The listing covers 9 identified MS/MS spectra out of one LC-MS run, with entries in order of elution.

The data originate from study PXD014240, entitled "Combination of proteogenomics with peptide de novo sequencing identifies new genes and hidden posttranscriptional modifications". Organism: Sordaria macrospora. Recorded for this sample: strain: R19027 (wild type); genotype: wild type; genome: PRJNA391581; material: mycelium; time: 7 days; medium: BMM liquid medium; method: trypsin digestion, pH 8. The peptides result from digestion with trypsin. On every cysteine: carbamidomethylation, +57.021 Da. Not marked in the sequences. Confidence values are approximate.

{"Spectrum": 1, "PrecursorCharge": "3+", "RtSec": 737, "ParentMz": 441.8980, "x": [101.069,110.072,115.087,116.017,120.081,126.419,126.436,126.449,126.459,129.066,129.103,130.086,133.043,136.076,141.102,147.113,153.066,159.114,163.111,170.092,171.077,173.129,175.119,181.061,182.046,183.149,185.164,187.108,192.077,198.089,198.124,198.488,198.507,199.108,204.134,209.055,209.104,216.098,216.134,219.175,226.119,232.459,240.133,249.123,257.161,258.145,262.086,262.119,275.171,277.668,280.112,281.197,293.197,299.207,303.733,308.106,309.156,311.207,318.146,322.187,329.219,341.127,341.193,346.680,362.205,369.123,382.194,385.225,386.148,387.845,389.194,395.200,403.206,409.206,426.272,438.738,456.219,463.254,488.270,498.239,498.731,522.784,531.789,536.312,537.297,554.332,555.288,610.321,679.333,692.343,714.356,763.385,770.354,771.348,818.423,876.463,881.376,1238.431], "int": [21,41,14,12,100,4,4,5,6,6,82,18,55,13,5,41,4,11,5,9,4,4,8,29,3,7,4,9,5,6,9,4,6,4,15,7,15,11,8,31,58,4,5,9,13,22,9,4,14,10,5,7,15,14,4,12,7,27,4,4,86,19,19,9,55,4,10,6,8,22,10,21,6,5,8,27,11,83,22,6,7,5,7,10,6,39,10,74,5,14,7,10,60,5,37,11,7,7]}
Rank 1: KSIPQCFTSQK
Probability: 99%
Species: Sordaria macrospora
Fragment assignments: 120.08 is imm. F | 129.10 is y1-H2O | 130.09 is y1-NH3 | 133.04 is imm. C(cam) | 147.11 is y1 | 198.09 is int. SQ-H2O | 198.12 is b2-H2O | 199.11 is b2-NH3 | 216.10 is int. SQ | 216.13 is b2 | 226.12 is int. PQ | 249.12 is int. FT | 257.16 is y2-H2O | 258.15 is y2-NH3 | 275.17 is y2 | 277.67 is b5 2+ | 280.11 is int. CF-CO | 308.11 is int. CF | 311.21 is b3-H2O | 329.22 is b3 | 362.21 is y3 | 386.15 is int. PQC | 426.27 is b4 | 463.25 is y4 | 498.24 is y8 2+ | 536.31 is b5-H2O | 537.30 is b5-NH3 | 554.33 is b5 | 610.32 is y5 | 714.36 is b6 | 770.35 is y6 | 881.38 is y7-NH3

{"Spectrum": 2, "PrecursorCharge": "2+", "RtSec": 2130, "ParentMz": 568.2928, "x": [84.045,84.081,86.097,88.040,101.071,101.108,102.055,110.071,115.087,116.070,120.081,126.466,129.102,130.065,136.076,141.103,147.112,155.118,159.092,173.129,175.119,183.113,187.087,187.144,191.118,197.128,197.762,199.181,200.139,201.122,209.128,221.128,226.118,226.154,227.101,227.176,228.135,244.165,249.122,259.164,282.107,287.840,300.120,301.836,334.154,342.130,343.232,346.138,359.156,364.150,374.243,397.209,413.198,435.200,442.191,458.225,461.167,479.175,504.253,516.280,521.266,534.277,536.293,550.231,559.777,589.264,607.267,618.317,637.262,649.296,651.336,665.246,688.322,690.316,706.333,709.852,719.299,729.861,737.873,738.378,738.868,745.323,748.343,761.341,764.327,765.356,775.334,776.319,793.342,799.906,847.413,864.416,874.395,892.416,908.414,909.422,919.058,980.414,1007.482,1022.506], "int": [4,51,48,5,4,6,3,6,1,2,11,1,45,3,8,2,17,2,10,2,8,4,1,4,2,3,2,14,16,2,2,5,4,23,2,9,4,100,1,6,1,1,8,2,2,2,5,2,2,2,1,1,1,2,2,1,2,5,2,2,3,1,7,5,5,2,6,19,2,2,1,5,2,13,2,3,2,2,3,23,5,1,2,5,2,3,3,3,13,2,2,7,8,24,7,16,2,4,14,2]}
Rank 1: KDDTFWVPK
Probability: 99%
Species: Sordaria macrospora
Fragment assignments: 84.08 is imm. K-NH3 | 88.04 is imm. D | 101.11 is a1 | 120.08 is imm. F | 129.10 is y1-H2O | 147.11 is y1 | 159.09 is imm. W | 226.12 is b2-H2O | 226.15 is y2-H2O | 227.10 is b2-NH3 | 244.17 is y2 | 342.13 is b3-NH3 | 343.23 is y3 | 346.14 is int. DTF-H2O | 359.16 is b3 | 364.15 is int. DTF | 435.20 is int. TFW | 442.19 is b4-H2O | 479.18 is int. DDTF | 504.25 is y8 2+ | 550.23 is int. DTFW | 559.78 is parent-NH3 2+ | 589.26 is b5-H2O | 607.27 is b5 | 775.33 is b6-H2O | 776.32 is b6-NH3 | 793.34 is b6 | 874.40 is b7-H2O | 892.42 is b7 | 1007.48 is y8
Probably co-isolated: VHHFSDQEIPSDLM[Oxidation]PGTTSR, 4+, precursor 568.27. Ions: 175.12 is y1 | 521.27 is y5 | 618.32 is y6 | 765.36 is y7 | 980.41 is b8

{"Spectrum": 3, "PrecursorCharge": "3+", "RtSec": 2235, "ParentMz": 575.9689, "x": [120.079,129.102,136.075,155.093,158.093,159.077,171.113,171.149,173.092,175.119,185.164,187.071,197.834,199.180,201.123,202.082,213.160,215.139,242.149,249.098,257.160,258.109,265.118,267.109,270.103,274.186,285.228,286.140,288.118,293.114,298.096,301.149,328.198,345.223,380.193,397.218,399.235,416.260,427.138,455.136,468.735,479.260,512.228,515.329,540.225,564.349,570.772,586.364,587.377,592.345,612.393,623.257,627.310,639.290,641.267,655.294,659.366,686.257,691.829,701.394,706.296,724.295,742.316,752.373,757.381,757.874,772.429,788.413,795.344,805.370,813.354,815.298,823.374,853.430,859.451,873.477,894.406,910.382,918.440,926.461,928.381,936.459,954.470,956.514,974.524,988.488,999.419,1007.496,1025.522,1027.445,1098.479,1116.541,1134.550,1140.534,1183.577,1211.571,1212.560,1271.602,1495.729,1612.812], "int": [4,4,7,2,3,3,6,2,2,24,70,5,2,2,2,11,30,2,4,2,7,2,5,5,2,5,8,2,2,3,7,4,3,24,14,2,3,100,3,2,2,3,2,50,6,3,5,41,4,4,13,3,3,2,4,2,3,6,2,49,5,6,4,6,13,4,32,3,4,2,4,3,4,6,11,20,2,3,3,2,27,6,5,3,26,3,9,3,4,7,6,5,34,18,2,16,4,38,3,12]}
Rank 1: IVLEHCTTADAVAAVR
Probability: 99%
Species: Sordaria macrospora
Fragment assignments: 158.09 is y1-NH3 | 159.08 is int. AD-CO | 171.11 is int. AV | 173.09 is int. TA | 175.12 is y1 | 185.16 is a2 | 187.07 is int. AD | 213.16 is b2 | 242.15 is int. AVA | 249.10 is int. EH-H2O | 257.16 is y2-NH3 | 258.11 is int. ADA | 267.11 is int. EH | 270.10 is int. HC-CO | 274.19 is y2 | 286.14 is int. DAV | 288.12 is int. TAD | 298.10 is int. HC | 328.20 is y3-NH3 | 345.22 is y3 | 380.19 is int. LEH | 399.24 is y4-NH3 | 416.26 is y4 | 427.14 is int. EHC | 468.74 is b8-H2O 2+ | 479.26 is int. VLEH | 515.33 is y5 | 540.23 is int. LEHC | 564.35 is a5 | 570.77 is b10 2+ | 586.36 is y6 | 592.35 is b5 | 627.31 is y12-H2O 2+ | 691.83 is y13-H2O 2+ | 701.39 is y7 | 752.37 is b6 | 757.38 is y14 2+ | 772.43 is y8 | 853.43 is b7 | 873.48 is y9 | 936.46 is b8-H2O | 954.47 is b8 | 956.51 is y10-H2O | 974.52 is y10 | 1007.50 is b9-H2O | 1116.54 is y11-H2O | 1134.55 is y11 | 1140.53 is b10 | 1183.58 is a11 | 1211.57 is b11 | 1271.60 is y12 | 1495.73 is y14-H2O | 1612.81 is y15

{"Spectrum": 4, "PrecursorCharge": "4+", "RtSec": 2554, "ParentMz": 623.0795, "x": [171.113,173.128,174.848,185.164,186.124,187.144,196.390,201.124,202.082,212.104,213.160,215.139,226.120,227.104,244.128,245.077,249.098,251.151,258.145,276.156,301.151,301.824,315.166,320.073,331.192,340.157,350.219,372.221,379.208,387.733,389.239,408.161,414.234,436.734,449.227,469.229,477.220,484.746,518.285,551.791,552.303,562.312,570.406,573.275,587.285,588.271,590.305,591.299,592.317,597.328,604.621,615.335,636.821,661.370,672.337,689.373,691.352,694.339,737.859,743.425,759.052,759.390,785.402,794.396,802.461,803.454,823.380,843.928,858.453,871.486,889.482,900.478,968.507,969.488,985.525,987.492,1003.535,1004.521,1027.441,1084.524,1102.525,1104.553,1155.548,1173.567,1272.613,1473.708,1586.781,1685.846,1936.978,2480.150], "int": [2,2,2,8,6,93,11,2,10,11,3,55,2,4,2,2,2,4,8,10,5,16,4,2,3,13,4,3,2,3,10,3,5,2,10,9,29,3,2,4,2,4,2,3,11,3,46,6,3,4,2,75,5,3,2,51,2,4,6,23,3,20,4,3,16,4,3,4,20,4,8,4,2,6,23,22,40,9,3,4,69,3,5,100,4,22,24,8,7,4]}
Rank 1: LTPNQHLVLSNVADEDKPELEK
Probability: 99%
Species: Sordaria macrospora
Fragment assignments: 171.11 is int. VA | 173.13 is int. LS-CO | 185.16 is int. LV-CO | 187.14 is a2 | 201.12 is int. LS | 202.08 is int. SN | 212.10 is int. PN | 213.16 is int. LV | 215.14 is b2 | 227.10 is int. PE | 244.13 is int. DK | 245.08 is int. DE | 251.15 is int. HL | 258.15 is y2-H2O | 276.16 is y2 | 301.15 is int. SNV | 315.17 is int. LSN | 350.22 is int. HLV | 372.22 is y6 2+ | 379.21 is int. QHL | 389.24 is y3 | 414.23 is int. VLSN | 469.23 is int. PELE | 477.22 is int. PNQH | 518.29 is y4 | 587.29 is y10 2+ | 590.31 is int. PNQHL | 597.33 is y5-H2O | 615.34 is y5 | 636.82 is y11 2+ | 689.37 is int. PNQHLV | 691.35 is b6 | 743.43 is y6 | 759.05 is y20 3+ | 858.45 is y7 | 968.51 is y17 2+ | 969.49 is y8-H2O | 987.49 is y8 | 1084.52 is y9-H2O | 1102.53 is y9 | 1155.55 is y10-H2O | 1173.57 is y10 | 1272.61 is y11 | 1473.71 is y13 | 1586.78 is y14 | 1685.85 is y15

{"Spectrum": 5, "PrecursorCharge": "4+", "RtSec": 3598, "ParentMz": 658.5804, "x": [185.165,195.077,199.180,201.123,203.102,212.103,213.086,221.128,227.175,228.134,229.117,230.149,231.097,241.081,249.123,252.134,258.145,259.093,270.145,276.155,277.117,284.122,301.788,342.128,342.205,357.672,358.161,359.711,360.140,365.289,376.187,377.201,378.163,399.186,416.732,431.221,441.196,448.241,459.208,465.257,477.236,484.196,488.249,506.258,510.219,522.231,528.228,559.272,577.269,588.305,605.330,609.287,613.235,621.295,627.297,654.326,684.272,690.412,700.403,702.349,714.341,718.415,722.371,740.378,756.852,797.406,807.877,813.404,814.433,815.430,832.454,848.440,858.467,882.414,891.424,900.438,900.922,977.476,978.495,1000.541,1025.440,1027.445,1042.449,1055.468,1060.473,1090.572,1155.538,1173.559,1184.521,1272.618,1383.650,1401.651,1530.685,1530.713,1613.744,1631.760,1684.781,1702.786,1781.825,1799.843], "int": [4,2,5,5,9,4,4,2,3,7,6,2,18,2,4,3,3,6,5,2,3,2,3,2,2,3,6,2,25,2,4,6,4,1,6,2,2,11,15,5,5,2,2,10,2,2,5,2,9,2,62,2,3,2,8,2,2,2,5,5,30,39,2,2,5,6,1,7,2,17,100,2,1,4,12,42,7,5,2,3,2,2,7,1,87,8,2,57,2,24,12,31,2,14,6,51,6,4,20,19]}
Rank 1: KTFEVINPATEEVICSVHEATEK
Probability: 99%
Species: Sordaria macrospora
Fragment assignments: 201.12 is int. EV-CO | 203.10 is int. TE-CO | 212.10 is int. NP | 213.09 is int. TE-H2O | 221.13 is int. TF-CO | 228.13 is int. IN | 229.12 is int. EV | 230.15 is b2 | 231.10 is int. TE | 241.08 is int. EE-H2O | 249.12 is int. TF | 252.13 is int. PAT-H2O | 258.15 is y2-H2O | 259.09 is int. EE | 270.15 is int. PAT | 276.16 is y2 | 277.12 is int. FE | 342.13 is int. TEE-H2O | 342.21 is int. EVI | 357.67 is y6 2+ | 358.16 is int. EEV | 359.71 is b6 2+ | 360.14 is int. TEE | 376.19 is int. FEV | 377.20 is y3 | 378.16 is int. TFE | 399.19 is int. PATE | 416.73 is b7 2+ | 431.22 is y4-NH3 | 448.24 is y4 | 459.21 is int. TEEV | 465.26 is b8 2+ | 477.24 is int. TFEV | 484.20 is int. CSVH | 488.25 is b4-H2O | 506.26 is b4 | 522.23 is y9-NH3 2+ | 528.23 is int. PATEE | 559.27 is y5-H2O | 588.31 is b5-NH3 | 605.33 is b5 | 627.30 is int. PATEEV | 654.33 is parent-NH3 4+ | 690.41 is a6 | 700.40 is b6-H2O | 714.34 is y6 | 718.42 is b6 | 756.85 is y13-H2O 2+ | 807.88 is y14-NH3 2+ | 813.40 is y7 | 814.43 is b7-H2O | 815.43 is b7-NH3 | 832.45 is b7 | 882.41 is y8-H2O | 891.42 is y16-H2O 2+ | 900.44 is y8 | 1000.54 is b9 | 1042.45 is y9-H2O | 1060.47 is y9 | 1155.54 is y10-H2O | 1173.56 is y10 | 1272.62 is y11 | 1383.65 is y12-H2O | 1401.65 is y12 | 1530.71 is y13 | 1613.74 is y14-H2O | 1631.76 is y14 | 1684.78 is y15-H2O | 1702.79 is y15 | 1781.83 is y16-H2O | 1799.84 is y16

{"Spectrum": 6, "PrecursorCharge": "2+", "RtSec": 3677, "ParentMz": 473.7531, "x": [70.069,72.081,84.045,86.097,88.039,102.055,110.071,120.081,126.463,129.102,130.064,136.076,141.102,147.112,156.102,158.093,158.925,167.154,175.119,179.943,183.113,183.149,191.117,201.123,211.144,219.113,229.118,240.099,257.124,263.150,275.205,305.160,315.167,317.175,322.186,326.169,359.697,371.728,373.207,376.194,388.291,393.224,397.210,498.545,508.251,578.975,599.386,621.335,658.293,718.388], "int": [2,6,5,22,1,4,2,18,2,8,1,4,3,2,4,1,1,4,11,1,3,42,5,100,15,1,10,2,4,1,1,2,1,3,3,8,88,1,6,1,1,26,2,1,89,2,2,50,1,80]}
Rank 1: DIPLDAFR
Probability: 99%
Species: Sordaria macrospora
Fragment assignments: 86.10 is imm. L/I | 88.04 is a1 | 120.08 is imm. F | 158.09 is y1-NH3 | 175.12 is y1 | 183.15 is int. IP-CO | 191.12 is int. AF-CO | 201.12 is a2 | 211.14 is int. IP | 219.11 is int. AF | 229.12 is b2 | 305.16 is y2-NH3 | 322.19 is y2 | 326.17 is b3 | 359.70 is y6 2+ | 376.19 is y3-NH3 | 393.22 is y3 | 397.21 is int. PLDA | 508.25 is y4 | 621.34 is y5 | 718.39 is y6

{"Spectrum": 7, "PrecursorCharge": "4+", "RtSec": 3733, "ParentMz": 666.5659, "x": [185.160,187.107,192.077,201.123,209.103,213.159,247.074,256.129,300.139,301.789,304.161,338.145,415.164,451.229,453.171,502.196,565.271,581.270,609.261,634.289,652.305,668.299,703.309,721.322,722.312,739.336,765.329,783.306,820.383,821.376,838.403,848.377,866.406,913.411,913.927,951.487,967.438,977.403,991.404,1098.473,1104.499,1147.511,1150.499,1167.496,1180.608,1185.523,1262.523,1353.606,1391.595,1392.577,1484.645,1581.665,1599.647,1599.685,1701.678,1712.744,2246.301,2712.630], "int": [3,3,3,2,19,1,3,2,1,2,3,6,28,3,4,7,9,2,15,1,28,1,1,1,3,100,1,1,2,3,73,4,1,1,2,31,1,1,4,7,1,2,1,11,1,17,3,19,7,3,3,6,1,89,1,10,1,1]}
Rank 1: AHEDGVKETMSPAMDILVSSNFER
Probability: 99%
Species: Sordaria macrospora
Fragment assignments: 187.11 is int. VS | 209.10 is b2 | 213.16 is int. LV | 247.07 is int. MD | 256.13 is int. SPA | 300.14 is int. PAM | 304.16 is y2 | 338.15 is b3 | 415.16 is int. PAMD | 451.23 is y3 | 453.17 is b4 | 565.27 is y4 | 581.27 is a6 | 609.26 is b6 | 634.29 is y5-H2O | 652.31 is y5 | 668.30 is b13-H2O 2+ | 721.32 is y6-H2O | 722.31 is y6-NH3 | 739.34 is y6 | 821.38 is y7-NH3 | 838.40 is y7 | 866.41 is b8 | 951.49 is y8 | 967.44 is b9 | 1167.50 is b11-H2O | 1185.52 is b11 | 1353.61 is b13 | 1484.65 is b14 | 1581.67 is b15-H2O | 1599.69 is b15 | 1712.74 is b16

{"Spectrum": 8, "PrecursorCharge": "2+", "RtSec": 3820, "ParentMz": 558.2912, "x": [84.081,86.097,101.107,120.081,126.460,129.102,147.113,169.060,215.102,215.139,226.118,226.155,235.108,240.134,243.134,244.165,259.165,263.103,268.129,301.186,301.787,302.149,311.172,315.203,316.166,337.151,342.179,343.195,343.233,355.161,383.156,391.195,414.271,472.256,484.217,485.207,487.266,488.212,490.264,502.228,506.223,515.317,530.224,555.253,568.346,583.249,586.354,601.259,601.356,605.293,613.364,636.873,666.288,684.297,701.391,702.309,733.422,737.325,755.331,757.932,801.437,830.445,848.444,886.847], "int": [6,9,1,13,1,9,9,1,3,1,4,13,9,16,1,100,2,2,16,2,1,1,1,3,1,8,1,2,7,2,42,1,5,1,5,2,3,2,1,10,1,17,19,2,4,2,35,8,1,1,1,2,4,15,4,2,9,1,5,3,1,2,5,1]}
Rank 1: [Gln->pyro-Glu]-QGVDFATAVPK
Probability: 99%
Species: Sordaria macrospora
Fragment assignments: 84.08 is imm. K-NH3 | 101.11 is imm. K | 120.08 is imm. F | 129.10 is y1-H2O | 147.11 is y1 | 169.06 is b2 | 215.10 is int. VD | 226.16 is y2-H2O | 235.11 is int. DF-CO | 240.13 is a3 | 244.17 is y2 | 263.10 is int. DF | 268.13 is b3 | 343.20 is int. ATAV | 343.23 is y3 | 355.16 is a4 | 383.16 is b4 | 391.20 is int. FATA | 414.27 is y4 | 502.23 is a5 | 515.32 is y5 | 530.22 is b5 | 568.35 is y6-H2O | 583.25 is b6-H2O | 586.35 is y6 | 601.26 is b6 | 684.30 is b7-H2O | 702.31 is b7 | 733.42 is y7 | 755.33 is b8-H2O | 830.45 is y8-H2O | 848.44 is y8

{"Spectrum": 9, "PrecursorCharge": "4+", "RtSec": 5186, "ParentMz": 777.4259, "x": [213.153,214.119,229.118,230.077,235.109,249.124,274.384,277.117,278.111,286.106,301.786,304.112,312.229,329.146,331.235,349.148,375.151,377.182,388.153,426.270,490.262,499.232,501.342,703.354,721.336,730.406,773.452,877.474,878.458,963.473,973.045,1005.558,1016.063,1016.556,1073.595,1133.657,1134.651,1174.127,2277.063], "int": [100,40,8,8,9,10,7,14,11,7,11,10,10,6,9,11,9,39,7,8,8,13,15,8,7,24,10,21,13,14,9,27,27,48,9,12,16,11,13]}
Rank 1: VIVNYATSDISANDVVQAIKKFGGDAVAIK
Probability: 90%
Species: Sordaria macrospora
Fragment assignments: 230.08 is int. GGD | 304.11 is int. TSD | 312.23 is b3 | 329.15 is int. NDV | 331.24 is y3 | 349.15 is int. NYA | 375.15 is int. ATSD | 377.18 is int. VNY | 426.27 is b4 | 490.26 is int. IVNY | 501.34 is y5 | 730.41 is y8 | 877.47 is y9 | 963.47 is b9 | 1005.56 is y10 | 1016.06 is y20 2+ | 1016.56 is y20 2+ M+1 | 1133.66 is y11 | 1134.65 is y11 M+1